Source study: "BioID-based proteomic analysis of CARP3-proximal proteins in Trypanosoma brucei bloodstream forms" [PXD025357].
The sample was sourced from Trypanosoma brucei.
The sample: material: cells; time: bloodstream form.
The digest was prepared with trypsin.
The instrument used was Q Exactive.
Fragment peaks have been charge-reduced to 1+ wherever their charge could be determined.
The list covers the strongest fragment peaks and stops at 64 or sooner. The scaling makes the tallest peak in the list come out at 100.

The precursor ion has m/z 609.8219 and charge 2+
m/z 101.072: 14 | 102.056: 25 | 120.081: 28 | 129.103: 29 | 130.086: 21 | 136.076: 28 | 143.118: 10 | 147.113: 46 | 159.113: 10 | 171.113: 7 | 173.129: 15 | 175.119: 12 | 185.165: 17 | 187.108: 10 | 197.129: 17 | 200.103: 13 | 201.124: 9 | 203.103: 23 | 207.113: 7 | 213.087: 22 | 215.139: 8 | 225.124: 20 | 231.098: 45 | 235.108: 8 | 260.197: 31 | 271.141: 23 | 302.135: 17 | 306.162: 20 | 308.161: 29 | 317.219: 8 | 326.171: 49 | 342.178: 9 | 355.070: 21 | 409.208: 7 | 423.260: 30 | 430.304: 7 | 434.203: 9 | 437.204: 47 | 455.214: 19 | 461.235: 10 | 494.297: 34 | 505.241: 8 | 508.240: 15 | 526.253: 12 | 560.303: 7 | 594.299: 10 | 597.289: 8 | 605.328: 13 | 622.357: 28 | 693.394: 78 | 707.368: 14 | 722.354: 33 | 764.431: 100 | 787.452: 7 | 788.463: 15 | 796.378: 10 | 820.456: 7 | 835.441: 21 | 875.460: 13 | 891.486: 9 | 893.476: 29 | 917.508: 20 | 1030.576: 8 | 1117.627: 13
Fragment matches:
y1 147.113
y2 260.197
y3 423.260
y4 494.297
y5 622.357
y6 693.394
y7 764.431
y8 893.476
b2 225.124
b3 326.171
b4 455.214
b5 526.253
b6 597.289
b8 796.378
y1-H2O 129.103
y1-NH3 130.086
y5-NH3 605.328
y8-H2O 875.460
b2-H2O 207.113
b3-H2O 308.161
b4-H2O 437.204
b5-H2O 508.240
a2 197.129
int AQ 200.103
int TE-CO 203.103
int TE-H2O 213.087
int LT 215.139
int TE 231.098
int AY 235.108
int AAQ 271.141
int TEA 302.135
int AAQA 342.178
int AQAY 434.203
imm. Q 101.072
imm. E 102.056
imm. Y 136.076
Putative peptide: (-17.03)-QLTEAAQAYLK - 0.99
Theoretical neutral mass: 1217.6292 Da
Cleavages seen: 9 of 10
Protein's organism: Trypanosoma brucei
Observed mass: 1217.629 Da